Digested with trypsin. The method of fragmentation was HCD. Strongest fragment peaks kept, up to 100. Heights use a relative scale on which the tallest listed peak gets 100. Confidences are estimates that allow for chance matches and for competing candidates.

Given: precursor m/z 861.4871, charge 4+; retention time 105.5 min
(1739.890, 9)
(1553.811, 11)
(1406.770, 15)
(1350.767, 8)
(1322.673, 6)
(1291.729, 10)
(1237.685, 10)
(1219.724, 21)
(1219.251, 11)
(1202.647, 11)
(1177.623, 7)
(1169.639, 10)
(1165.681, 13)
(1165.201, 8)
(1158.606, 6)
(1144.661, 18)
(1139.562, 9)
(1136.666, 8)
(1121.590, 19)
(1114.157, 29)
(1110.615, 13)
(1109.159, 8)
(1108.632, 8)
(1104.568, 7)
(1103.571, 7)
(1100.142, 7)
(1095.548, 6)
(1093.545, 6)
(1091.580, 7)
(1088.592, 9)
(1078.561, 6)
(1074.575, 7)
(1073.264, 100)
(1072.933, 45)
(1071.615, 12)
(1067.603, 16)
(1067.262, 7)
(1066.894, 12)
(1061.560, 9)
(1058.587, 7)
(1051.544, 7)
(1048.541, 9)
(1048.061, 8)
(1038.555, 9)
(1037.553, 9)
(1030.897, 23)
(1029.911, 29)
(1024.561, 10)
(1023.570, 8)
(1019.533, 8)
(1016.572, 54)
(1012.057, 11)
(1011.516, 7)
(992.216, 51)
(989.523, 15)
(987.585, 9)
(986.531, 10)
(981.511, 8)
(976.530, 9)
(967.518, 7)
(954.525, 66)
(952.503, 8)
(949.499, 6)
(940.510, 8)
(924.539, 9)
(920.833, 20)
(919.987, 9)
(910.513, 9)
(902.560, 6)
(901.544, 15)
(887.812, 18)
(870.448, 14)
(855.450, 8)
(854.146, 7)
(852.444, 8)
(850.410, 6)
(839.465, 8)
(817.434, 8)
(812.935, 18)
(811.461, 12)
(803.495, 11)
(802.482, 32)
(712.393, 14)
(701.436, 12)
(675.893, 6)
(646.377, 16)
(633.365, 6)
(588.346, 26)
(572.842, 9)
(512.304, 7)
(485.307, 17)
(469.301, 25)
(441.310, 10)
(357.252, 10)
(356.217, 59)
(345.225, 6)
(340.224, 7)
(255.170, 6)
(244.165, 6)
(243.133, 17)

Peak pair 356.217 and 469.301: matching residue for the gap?
Measured gap 113.084 versus residue mass 113.084: a match to leucine or isoleucine (L/I).

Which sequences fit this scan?
ILELLTVTRPNAVALVDAFDFKDVTLGSVLGR 99%

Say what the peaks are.
345.225 y3 +LGR
588.346 y6 +GSV
701.436 y7 +L
802.482 y8 +T
901.544 y9 +V
1016.572 y10 +D
1144.661 y11 +K
572.842 y11^2
1291.729 y12 +F
646.377 y12^2
1406.770 y13 +D
1553.811 y14 +F
812.935 y15^2 +A
1739.890 y16 +D
870.448 y16^2
919.987 y17^2 +V
976.530 y18^2 +L
1012.057 y19^2 +A
1061.560 y20^2 +V
1202.647 y23^2 +PNA
854.146 y24^3 +R
887.812 y25^3 +T
920.833 y26^3 +V
954.525 y27^3 +T
992.216 y28^3 +L
1029.911 y29^3 +L
1072.933 y30^3 +E
1110.615 y31^3 +L
356.217 b3 +ILE
469.301 b4 +L
967.518 y18-18^2
1088.592 y21-17^2
1067.603 b20-18^2
441.310 a4
243.133 int(LE)
1073.264 y30^3 13C

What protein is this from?
Peroxisomal acyl-coenzyme A oxidase 1 (Acox1, Q9R0H0), residues 592 to 623; the same sequence is also encoded elsewhere (other genes: 1).

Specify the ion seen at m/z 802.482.
You are looking at y8 at m/z 802.482, which corresponds to the last 8 residues (TLGSVLGR), charge 1+.

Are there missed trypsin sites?
Total missed: 1 (after K22).

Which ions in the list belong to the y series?
y3, y6, y7, y8, y9, y10, y11, y12, y13, y14, y15, y16, y17, y18, y19, y20, y23, y24, y25, y26, y27, y28, y29, y30 and y31.